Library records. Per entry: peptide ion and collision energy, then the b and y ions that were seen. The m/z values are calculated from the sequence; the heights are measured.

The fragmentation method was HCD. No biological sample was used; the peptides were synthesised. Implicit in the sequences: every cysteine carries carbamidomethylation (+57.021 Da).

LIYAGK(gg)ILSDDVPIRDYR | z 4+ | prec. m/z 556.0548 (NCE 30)
175.119 4 y1
227.175 40 b2
338.182 96 y2
390.239 6 b3
410.227 9 y6^2
459.761 58 y7^2
461.276 5 b4
517.275 21 y8^2
568.641 12 y13^3
574.788 13 y9^2
587.648 16 y14^3
611.327 21 y15^3
618.304 90 y10^2
665.681 48 y16^3
674.846 100 y11^2
703.376 5 y17^3
731.388 96 y12^2
760.435 14 b6
852.457 14 y13^2
873.519 5 b7
880.968 55 y14^2
916.487 27 y15^2
918.516 3 y7
1033.542 2 y8

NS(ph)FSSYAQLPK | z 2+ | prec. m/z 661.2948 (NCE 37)
147.113 22 y1
244.166 100 y2
282.049 9 b2
357.250 21 y3
485.308 5 y4
556.345 14 y5
719.409 15 y6
806.441 17 y7
893.473 28 y8

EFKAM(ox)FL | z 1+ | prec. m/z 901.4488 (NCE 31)
277.118 12 b2
279.170 12 y2
405.213 23 b3
426.206 20 y3
476.250 100 b4
497.243 11 y4
623.286 51 b5
625.338 41 y5
770.354 28 b6
772.406 9 y6

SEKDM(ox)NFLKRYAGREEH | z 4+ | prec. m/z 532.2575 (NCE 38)
156.077 91 y1
217.082 41 b2
285.119 8 y2
349.664 1 y6^2
361.145 2 b6^2
382.532 2 y9^3
414.162 3 y3
420.227 7 y10^3
431.196 4 y7^2
460.204 14 b4
469.249 18 y11^3
507.264 13 y12^3
509.247 17 y8^2
556.275 12 y13^3
573.294 100 y9^2
594.618 14 y14^3
627.284 13 y5
629.836 71 y10^2
637.316 30 y15^3
698.322 11 y6
703.370 47 y11^2
721.282 7 b6
760.392 47 y12^2
833.910 7 y13^2
861.385 14 y7
891.423 7 y14^2

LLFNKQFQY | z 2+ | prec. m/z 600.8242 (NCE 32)
182.081 41 y1
227.175 100 b2
310.140 14 y2
372.724 1 b6^2
374.244 5 b3
414.206 1 y6^2
446.258 2 b7^2
457.208 4 y3
487.740 2 y7^2
488.287 4 b4
585.267 5 y4
616.382 4 b5
713.362 14 y5
744.440 15 b6
827.405 17 y6
891.509 10 b7
974.473 37 y7
1019.567 3 b8
1087.557 5 y8

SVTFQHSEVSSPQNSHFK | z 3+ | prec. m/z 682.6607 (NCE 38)
147.113 15 y1
187.108 63 b2
288.155 17 b3
294.181 31 y2
429.217 49 y7^2
431.240 34 y3
472.733 3 y8^2
518.272 22 y4
632.315 43 y5
700.341 17 b6
742.350 22 y13^2
760.374 22 y6
787.373 9 b7
857.426 100 y7
879.913 2 y15^2
916.416 35 b8
944.458 24 y8
1015.484 12 b9
1031.490 39 y9
1130.559 14 y10
1259.601 8 y11
1346.634 18 y12
1483.692 3 y13